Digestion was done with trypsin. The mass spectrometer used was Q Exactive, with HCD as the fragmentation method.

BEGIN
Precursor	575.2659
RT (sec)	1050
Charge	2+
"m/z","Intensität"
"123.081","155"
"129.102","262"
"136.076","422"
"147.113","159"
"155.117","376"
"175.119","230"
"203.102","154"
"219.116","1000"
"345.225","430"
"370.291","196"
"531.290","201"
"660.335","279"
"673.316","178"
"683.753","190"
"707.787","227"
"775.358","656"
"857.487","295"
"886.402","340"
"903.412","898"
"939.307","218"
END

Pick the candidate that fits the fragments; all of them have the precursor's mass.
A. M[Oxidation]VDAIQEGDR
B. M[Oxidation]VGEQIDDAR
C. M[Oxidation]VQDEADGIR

C

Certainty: confident
Fragment ions: 175.12 [y1], 219.12 [a2], 345.23 [y3], 531.29 [y5], 660.34 [y6], 775.36 [y7], 886.40 [y8-NH3], 903.41 [y8]